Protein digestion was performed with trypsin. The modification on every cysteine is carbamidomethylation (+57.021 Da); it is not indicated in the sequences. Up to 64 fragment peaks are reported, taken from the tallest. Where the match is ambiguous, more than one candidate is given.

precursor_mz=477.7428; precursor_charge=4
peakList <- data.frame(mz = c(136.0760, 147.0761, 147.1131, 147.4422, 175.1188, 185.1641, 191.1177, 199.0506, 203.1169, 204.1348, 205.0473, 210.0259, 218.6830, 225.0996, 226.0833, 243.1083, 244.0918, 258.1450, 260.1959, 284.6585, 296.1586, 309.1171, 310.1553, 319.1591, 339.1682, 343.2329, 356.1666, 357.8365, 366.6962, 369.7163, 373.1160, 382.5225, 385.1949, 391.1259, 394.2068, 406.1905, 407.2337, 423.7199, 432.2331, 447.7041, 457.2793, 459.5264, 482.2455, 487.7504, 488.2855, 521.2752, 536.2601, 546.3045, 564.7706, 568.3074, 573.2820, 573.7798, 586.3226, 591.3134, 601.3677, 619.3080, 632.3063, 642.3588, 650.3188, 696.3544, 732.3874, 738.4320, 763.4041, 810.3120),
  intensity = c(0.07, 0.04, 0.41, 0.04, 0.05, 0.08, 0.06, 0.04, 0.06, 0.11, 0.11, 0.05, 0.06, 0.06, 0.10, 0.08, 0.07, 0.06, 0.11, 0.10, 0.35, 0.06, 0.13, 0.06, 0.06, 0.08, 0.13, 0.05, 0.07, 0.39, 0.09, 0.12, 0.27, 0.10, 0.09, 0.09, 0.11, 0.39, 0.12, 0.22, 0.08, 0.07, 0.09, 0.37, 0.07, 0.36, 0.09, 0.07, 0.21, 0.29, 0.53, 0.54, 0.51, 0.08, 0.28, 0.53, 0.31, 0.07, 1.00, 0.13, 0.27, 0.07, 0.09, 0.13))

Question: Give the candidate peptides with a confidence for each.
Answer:
1. NRNPHLNQNGIENM(+15.99)LK 0.99

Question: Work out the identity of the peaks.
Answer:
147.1131	y1
226.0833	internal-EN-H2O
243.1083	internal-NQ
244.0918	internal-EN
260.1959	y2
310.1553	b5++
343.2329	y3-CH4SO
366.6962	b6++
373.1160	internal-ENM(+15.99)-H2O
382.5225	b10+++
385.1949	b3
391.1259	internal-ENM(+15.99)
407.2337	y3
423.7199	b7++
457.2793	y4-CH4SO
482.2455	b4
487.7504	b8++
521.2752	y4
536.2601	b9-NH3++
564.7706	b10-NH3++
573.2820	b10++
573.7798	b10++ isotope
586.3226	y5-CH4SO
591.3134	a5
619.3080	b5
632.3063	y5-H2O
650.3188	y5
732.3874	b6
763.4041	y6

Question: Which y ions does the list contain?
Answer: y1, y2, y3, y4, y5 and y6.